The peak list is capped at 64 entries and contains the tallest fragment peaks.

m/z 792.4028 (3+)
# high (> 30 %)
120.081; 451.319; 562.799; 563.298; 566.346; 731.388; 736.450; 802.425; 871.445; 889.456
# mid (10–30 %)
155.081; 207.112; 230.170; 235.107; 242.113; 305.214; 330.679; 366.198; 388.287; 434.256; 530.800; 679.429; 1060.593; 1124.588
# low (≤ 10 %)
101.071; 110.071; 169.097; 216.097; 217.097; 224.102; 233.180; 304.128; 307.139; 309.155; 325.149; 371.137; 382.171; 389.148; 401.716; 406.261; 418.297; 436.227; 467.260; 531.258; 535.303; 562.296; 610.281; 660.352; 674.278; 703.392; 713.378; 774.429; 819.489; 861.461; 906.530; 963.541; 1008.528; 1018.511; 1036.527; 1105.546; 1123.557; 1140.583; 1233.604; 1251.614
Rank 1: [+304.2071]-EEPAASFSQPGSM[+15.9949]GLDK[+304.2071]
Estimated confidence: 0.90
Other contenders: [+304.2071]-EEPAASFSQP[+15.9949]GSMGLDK[+304.2071], probability 0.10
Modified residues: a TMTpro tag on the N-terminus, oxidation on M13 and a TMTpro tag on K17; Calculated monoisotopic mass: 2374.1972 Da; Intensity explained: 84%; Cleavages seen: 13 of 16; Source protein: Multiple coagulation factor deficiency protein 2 (MCFD2, Q8NI22); Protein positions: 27-43; Organism: Homo sapiens; Observed mass: 2374.187 Da
Fragment annotation for the first candidate: 101.071 is Imm-Q | 120.081 is Imm-F | 155.081 is int PG | 169.097 is int PA | 207.112 is int SF-CO | 216.097 is int SQ | 217.097 is int SF-H2O | 224.102 is int PGS-H2O | 235.107 is int SF | 242.113 is int PGS | 305.214 is cleaved tag | 389.148 is int PGSM[+15.9949] | 406.261 is a1 | 434.256 is b1 | 451.319 is y1 | 530.800 is y8-CH4SO^2 | 535.303 is a2 | 562.799 is y8^2 | 563.298 is b2 | 566.346 is y2 | 660.352 is b3 | 679.429 is y3 | 703.392 is a4 | 713.378 is b4-H2O | 731.388 is b4 | 736.450 is y4 | 774.429 is a5 | 802.425 is b5 | 819.489 is y5-CH4SO | 861.461 is a6 | 871.445 is b6-H2O | 889.456 is b6 | 963.541 is y7-CH4SO | 1008.528 is a7 | 1018.511 is b7-H2O | 1036.527 is b7 | 1060.593 is y8-CH4SO | 1105.546 is b8-H2O | 1123.557 is b8 | 1124.588 is y8 | 1233.604 is b9-H2O | 1251.614 is b9

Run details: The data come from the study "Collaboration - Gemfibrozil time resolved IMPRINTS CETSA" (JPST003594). The biological source of the sample is Homo sapiens. The sample was digested using trypsin. Mass spectrometer Q Exactive, fragmentation HCD.